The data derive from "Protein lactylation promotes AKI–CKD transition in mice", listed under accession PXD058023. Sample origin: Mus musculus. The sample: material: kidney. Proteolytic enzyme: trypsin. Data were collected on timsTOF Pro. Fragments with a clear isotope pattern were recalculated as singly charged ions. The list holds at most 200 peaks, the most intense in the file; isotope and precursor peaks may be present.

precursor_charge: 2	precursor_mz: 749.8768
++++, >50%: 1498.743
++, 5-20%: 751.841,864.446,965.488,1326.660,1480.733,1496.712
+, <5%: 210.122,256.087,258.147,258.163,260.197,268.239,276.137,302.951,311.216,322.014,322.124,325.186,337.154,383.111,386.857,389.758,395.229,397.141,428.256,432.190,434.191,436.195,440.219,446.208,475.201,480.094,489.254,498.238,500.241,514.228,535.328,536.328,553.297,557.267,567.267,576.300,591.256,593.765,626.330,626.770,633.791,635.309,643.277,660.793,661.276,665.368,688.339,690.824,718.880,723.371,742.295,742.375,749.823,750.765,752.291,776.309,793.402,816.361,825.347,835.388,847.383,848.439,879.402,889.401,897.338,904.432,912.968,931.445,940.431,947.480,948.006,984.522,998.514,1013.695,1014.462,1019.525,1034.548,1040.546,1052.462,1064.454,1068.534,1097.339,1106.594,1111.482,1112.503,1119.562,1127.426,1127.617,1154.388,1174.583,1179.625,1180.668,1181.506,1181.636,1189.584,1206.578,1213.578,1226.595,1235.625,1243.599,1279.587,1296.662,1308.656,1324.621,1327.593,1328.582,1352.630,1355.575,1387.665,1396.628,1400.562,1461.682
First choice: TAM[Oxidation]K[hydroxyisobutyryl]TAEEFLQK
Confidence in the match: 40%
Precursor neutral mass: 1497.739 Da
Peak annotations:
258.15 y2-NH3
535.33 y4
635.31 b5
688.34 b6-H2O
793.40 y6
835.39 b7
864.45 y7
947.48 y8-H2O
965.49 y8
1111.48 b9
1179.63 y9
1206.58 b10-H2O
1308.66 y10-H2O
1326.66 y10
1352.63 b11
1498.74 prec